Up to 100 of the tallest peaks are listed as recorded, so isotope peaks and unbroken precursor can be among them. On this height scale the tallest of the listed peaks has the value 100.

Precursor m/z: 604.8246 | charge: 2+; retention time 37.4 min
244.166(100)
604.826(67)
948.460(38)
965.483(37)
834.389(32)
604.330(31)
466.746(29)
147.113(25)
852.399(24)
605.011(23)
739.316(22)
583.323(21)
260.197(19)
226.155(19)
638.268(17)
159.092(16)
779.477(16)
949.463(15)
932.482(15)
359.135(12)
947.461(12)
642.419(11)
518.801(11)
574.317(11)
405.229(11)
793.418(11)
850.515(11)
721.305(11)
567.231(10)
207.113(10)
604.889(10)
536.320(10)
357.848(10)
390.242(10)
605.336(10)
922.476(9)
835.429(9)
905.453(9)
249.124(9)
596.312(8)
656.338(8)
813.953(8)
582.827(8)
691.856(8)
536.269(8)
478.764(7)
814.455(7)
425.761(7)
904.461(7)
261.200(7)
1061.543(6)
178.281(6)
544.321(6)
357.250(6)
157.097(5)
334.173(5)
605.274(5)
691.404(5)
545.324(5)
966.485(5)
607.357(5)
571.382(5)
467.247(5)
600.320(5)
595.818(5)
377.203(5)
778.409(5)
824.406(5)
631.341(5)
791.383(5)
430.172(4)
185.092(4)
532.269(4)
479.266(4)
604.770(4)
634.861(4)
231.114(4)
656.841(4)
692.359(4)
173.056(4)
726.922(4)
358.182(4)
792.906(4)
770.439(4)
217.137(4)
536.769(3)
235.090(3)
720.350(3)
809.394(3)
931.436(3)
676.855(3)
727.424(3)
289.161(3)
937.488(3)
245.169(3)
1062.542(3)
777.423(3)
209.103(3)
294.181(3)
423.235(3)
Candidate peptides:
  (carb)-EWAHATIIPK (highly likely, 90%)
Modifications: carbamylation on the N-terminus | Precursor error: -0.3 ppm | Explained intensity: 48% | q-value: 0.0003 | Measured neutral mass: 1207.635 Da | Order not shown by the fragments: none
Fragment ions: 147.113 y1, 244.166 y2, 357.250 y3, 571.382 y5, 642.419 y6, 779.477 y7, 390.242 y7²⁺, 850.515 y8, 425.761 y8²⁺, 518.801 y9²⁺, 173.056 b1, 359.135 b2, 430.172 b3, 567.231 b4, 638.268 b5, 739.316 b6, 852.399 b7, 965.483 b8, 226.155 y2-H2O, 721.305 b6-H2O, 834.389 b7-H2O, 824.406 a7, 937.488 a8, 595.818 parent-H2O²⁺, 596.312 parent-NH3²⁺, 604.826 parent²⁺, 209.103 AH internal, 423.235 HATI internal, 159.092 W immonium, 245.169 y2 13C, 966.485 b8 13C

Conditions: Organisms in this study: Homo sapiens and Mus musculus. Conditions of this sample: genotype: JMJD5 catalytically dead mutant. Proteins were subjected to digestion with trypsin. Spectra from Orbitrap Fusion Lumos, fragmentation method HCD.